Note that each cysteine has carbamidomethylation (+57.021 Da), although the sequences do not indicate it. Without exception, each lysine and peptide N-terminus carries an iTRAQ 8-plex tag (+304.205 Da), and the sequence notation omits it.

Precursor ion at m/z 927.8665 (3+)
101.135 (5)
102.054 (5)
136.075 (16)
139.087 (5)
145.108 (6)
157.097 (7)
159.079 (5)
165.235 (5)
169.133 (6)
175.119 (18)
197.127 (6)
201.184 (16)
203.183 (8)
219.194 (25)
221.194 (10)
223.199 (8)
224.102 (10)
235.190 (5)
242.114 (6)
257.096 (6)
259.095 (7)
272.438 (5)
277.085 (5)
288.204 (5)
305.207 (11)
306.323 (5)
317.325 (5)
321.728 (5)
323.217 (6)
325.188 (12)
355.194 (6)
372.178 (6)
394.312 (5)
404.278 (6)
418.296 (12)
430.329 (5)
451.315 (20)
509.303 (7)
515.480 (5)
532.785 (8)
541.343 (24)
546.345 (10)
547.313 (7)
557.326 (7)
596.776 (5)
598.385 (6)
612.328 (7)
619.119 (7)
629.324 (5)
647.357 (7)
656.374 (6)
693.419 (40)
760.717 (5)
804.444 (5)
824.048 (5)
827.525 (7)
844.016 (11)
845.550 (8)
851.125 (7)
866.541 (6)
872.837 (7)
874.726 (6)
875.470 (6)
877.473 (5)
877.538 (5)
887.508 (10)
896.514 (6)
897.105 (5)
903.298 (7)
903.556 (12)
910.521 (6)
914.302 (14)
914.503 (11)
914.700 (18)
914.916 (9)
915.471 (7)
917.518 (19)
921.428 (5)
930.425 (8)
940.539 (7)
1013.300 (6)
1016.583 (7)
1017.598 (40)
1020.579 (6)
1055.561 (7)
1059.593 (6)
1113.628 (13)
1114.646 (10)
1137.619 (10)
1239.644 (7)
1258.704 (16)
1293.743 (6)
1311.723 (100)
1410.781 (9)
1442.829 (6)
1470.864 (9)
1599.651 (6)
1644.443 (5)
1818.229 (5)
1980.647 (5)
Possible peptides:
1) QLFPLNPSGIVPTPVTAASLGLER (strong, 90%)
2) LQFPLNPSGIVPTPVTAASLGLER (very weak, 10%)
Formula: C120[13C]7H209N32[15N]O36
Error: +1.2 ppm
Share of listed intensity explained: 38%
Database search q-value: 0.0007
Species: Phaeodactylum tricornutum
Neutral mass: 2780.578 Da
Order not fixed by the main ion series: Q1-L2, P4-L5, S8-G9, P12-T13, T16-E23
Ions assigned (best match): 175.12 y1 +R, 917.52 y9, 1016.58 y10 +V, 1113.63 y11 +P, 557.33 y11(2+), 1311.72 y13 +PT, 656.37 y13(2+), 1410.78 y14 +V, 546.35 b2 +QL, 693.42 b3 +F, 903.56 b5 +PL, 1017.60 b6 +N, 1114.65 b7 +P, 1258.70 b9 +SG, 1470.86 b11 +IV, 647.36 y13-H2O(2+), 224.10 int PSG-H2O, 242.11 int PSG, 325.19 int PLN, 355.19 int PSGI, 102.05 immonium E

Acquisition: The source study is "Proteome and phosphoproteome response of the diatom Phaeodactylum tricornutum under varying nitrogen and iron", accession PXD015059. The biological source of the sample is Phaeodactylum tricornutum. Experimental condition: material: cells. Digestion enzyme: trypsin. Measurements were performed with LTQ Orbitrap Velos as the instrument.